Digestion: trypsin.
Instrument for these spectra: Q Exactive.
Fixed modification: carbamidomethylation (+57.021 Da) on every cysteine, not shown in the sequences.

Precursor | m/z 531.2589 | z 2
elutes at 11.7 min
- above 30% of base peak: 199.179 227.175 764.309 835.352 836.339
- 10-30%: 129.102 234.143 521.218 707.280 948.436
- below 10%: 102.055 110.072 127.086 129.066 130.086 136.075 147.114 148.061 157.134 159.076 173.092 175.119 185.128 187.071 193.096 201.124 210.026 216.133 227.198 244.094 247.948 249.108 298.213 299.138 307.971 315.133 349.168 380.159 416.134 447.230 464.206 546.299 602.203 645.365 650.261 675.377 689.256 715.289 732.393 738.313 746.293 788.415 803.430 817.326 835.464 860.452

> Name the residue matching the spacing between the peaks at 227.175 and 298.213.
The gap equals 71.038 and corresponds to alanine (A), which has a residue mass of 71.037.

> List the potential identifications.
1) LLAGGEGDDSK (99%)

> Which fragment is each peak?
102.055 [imm(E)]; 129.066 [int. AG]; 129.102 [y1-H2O]; 130.086 [y1-NH3]; 147.114 [y1]; 157.134 [int. LA-CO]; 159.076 [int. GE-CO]; 185.128 [int. LA]; 187.071 [int. GE]; 199.179 [a2]; 216.133 [y2-H2O]; 227.175 [b2]; 234.143 [y2]; 244.094 [int. GGE]; 298.213 [b3]; 315.133 [int. AGGE]; 349.168 [y3]; 464.206 [y4]; 521.218 [y5]; 650.261 [y6]; 707.280 [y7]; 746.293 [y8-H2O]; 764.309 [y8]; 817.326 [y9-H2O]; 835.352 [y9]; 948.436 [y10]